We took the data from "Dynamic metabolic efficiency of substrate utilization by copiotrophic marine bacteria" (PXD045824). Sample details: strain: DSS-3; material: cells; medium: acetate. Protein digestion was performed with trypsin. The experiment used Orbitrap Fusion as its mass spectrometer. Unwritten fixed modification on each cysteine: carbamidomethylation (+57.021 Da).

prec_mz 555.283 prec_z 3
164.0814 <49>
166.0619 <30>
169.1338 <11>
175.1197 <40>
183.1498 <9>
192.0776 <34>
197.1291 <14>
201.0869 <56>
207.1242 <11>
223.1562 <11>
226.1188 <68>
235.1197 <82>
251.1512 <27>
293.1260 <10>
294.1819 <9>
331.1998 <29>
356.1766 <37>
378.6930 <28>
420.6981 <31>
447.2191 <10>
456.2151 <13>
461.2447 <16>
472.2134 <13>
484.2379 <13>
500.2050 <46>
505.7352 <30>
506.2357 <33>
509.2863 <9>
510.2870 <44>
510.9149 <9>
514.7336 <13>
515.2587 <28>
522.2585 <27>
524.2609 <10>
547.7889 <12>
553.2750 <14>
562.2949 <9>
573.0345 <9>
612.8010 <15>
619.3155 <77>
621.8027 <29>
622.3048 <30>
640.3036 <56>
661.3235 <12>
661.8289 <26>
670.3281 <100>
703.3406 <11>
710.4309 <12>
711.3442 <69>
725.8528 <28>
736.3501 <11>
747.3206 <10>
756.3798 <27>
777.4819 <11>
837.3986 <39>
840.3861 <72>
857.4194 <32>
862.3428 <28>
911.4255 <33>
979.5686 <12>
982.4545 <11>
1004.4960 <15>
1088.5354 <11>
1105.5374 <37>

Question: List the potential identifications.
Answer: VPQPHTFTHGTSAQR (prob. 99%)

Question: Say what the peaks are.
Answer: 169.1338 a2; 175.1197 y1; 197.1291 b2; 378.6930 y7^2; 420.6981 y8-17^2; 447.2191 y12^3; 461.2447 y4; 522.2585 y14^3; 553.2750 y10^2; 562.2949 y5; 612.8010 y11-18^2; 619.3155 y6; 621.8027 y11^2; 622.3048 y11^2 M+1; 661.3235 y12-18^2; 670.3281 y12^2; 725.8528 y13-17^2; 736.3501 b14-18^2; 756.3798 y7; 840.3861 y8-17; 857.4194 y8; 1004.4960 y9; 1105.5374 y10